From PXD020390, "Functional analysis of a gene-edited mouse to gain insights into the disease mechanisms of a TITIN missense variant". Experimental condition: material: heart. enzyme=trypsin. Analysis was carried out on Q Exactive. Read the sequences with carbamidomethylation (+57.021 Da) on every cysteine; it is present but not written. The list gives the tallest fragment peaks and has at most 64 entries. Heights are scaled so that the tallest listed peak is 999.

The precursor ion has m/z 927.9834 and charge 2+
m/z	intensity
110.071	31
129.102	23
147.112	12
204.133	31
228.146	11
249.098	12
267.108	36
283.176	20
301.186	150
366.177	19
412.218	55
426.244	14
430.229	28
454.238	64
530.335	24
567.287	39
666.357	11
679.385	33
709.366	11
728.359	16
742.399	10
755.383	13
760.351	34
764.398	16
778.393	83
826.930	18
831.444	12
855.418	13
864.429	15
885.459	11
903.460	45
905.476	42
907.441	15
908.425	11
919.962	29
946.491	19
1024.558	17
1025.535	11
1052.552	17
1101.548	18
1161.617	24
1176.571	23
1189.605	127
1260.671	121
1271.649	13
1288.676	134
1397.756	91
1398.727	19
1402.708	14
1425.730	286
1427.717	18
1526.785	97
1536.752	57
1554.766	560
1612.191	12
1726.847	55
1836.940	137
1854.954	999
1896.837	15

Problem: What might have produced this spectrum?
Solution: RAPEPKPEFHVHEPGK
Estimated confidence: almost certain

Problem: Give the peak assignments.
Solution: H immonium 110.071; y1-H2O 129.102; y1 147.112; y2 204.133; b2 228.146; int(HE-H2O) 249.098; int(HE) 267.108; y3-H2O 283.176; y3 301.186; int(VHE) 366.177; y4-H2O 412.218; a4 426.244; y4 430.229; b4 454.238; y5 567.287; y6 666.357; b6 679.385; b8 905.476; a9 1024.558; b9 1052.552; a10 1161.617; y10 1176.571; b10 1189.605; a11 1260.671; b11-NH3 1271.649; b11 1288.676; b12 1425.730; a13 1526.785; b13-H2O 1536.752; b13 1554.766; p 1854.954